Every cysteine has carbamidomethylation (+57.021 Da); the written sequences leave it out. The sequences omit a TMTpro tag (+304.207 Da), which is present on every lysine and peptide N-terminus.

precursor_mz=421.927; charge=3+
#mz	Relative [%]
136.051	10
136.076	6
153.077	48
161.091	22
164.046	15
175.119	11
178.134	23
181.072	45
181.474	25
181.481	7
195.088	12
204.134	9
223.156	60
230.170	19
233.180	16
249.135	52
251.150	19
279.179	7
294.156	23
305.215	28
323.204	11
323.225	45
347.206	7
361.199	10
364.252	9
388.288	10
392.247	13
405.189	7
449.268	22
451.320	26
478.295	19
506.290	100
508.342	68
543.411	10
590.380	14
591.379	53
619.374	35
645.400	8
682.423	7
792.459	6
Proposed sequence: SGGLHGK (confidence 0.99)
PTMs: only the fixed ones | Formula: C43[13C]14H96N12[15N]4O15 | Monoisotopic mass: 1262.7592 Da | Explained intensity: 42% | Backbone bonds with an ion: 6 of 6 | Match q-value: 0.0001 | Precursor neutral mass: 1262.759 Da | Residues the ladder does not order: none
Assigned peaks:
m/z 305.215: intact tag
m/z 323.204: y3²⁺
m/z 364.252: a1
m/z 392.247: b1
m/z 449.268: b2
m/z 451.320: y1
m/z 478.295: a3
m/z 506.290: b3
m/z 508.342: y2
m/z 591.379: a4
m/z 619.374: b4
m/z 645.400: y3

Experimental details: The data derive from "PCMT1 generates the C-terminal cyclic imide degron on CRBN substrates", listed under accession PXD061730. The study's record names Homo sapiens and Mus musculus. Conditions of this sample: run type: fraction series; material: hippocampus; tmt channels: wild type and Crbn knockout mice (4 each); fraction: 14. The protease used was trypsin. Instrument: Orbitrap Eclipse; fragmentation: HCD.